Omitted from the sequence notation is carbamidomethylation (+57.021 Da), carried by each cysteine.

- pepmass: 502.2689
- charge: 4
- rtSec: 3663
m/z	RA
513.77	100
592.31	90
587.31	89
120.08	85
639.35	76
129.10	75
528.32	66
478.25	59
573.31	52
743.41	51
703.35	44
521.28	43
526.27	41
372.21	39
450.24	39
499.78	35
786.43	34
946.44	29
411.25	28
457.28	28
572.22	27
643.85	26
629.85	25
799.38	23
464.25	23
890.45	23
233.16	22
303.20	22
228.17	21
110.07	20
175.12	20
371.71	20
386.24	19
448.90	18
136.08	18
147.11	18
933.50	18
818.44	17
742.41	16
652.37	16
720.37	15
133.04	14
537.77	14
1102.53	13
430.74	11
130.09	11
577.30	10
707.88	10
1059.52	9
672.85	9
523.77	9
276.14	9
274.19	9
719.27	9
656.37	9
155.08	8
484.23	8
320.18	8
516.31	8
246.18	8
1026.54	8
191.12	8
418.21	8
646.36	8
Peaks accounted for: 513.77 [b9²⁺]; 592.31 [y6]; 587.31 [b10²⁺]; 120.08 [imm(F)]; 129.10 [y1-H2O]; 528.32 [y6-CH4SO]; 478.25 [b8²⁺]; 703.35 [y7-NH3]; 521.28 [y5]; 450.24 [y4]; 457.28 [y5-CH4SO]; 643.85 [b11²⁺]; 303.20 [y3]; 228.17 [b2]; 110.07 [imm(H)]; 386.24 [y4-CH4SO]; 136.08 [imm(Y)]; 147.11 [y1]; 818.44 [b7]; 720.37 [y7]; 130.09 [y1-NH3]; 577.30 [b5]; 707.88 [b12²⁺]; 246.18 [y2]; 1026.54 [b9]
Sequence: VKGEYIQHAFIQAAM(ox)GVK (99%)
Monoisotopic mass: 2005.0455 Da
Cleavages seen: 13 of 17
Observed mass: 2005.046 Da

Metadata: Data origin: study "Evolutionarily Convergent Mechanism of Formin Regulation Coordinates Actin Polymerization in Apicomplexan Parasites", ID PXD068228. The sample is from Toxoplasma gondii ME49. Recorded for this sample: strain: ME49; extract: in-gel tryptic digest. The peptides result from digestion with trypsin. The instrument used was Orbitrap Eclipse.